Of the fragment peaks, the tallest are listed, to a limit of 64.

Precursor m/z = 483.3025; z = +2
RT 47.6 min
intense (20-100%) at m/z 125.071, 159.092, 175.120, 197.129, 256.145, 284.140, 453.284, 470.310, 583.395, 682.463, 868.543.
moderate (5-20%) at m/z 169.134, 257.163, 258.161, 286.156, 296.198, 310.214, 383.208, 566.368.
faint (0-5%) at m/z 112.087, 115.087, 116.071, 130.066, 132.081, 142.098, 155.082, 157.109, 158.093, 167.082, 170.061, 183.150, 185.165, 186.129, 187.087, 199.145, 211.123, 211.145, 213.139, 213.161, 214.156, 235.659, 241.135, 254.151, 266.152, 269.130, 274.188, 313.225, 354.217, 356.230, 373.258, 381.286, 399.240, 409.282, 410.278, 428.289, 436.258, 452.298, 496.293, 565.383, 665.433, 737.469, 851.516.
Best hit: PWVLPVVR
Conf.: very strong, 99%
Runners-up: none
Calculated mass: 964.5858 Da
Precursor mass error: +4.8 ppm
Intensity explained: 83%
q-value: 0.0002
Observed mass: 964.590 Da
Termini: one end was not made by the enzyme
Order not shown by the fragments: none
Fragment ions: 112.09 Imm-R-NH3, 157.11 y1-H2O, 158.09 y1-NH3, 159.09 Imm-W, 169.13 int(PV-CO), 175.12 y1, 183.15 int(LP-CO), 185.17 int(VL-CO), 197.13 int(PV), 199.15 int(VV), 211.15 int(LP), 213.16 int(VL), 235.66 y4++, 256.15 a2, 257.16 y2-NH3, 258.16 int(WV-CO), 274.19 y2, 284.14 b2, 286.16 int(WV), 296.20 int(PVV), 310.21 int(VLP), 356.23 y3-NH3, 373.26 y3, 383.21 b3, 399.24 int(WVL), 409.28 int(VLPV), 452.30 y4-H2O, 453.28 y4-NH3, 470.31 y4, 496.29 b4, 566.37 y5-NH3, 583.40 y5, 665.43 y6-NH3, 682.46 y6, 851.52 y7-NH3, 868.54 y7

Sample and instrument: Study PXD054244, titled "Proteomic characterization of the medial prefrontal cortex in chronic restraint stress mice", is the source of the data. Sample: Mus musculus. Digestion: trypsin. Spectrometer: Orbitrap Fusion Lumos.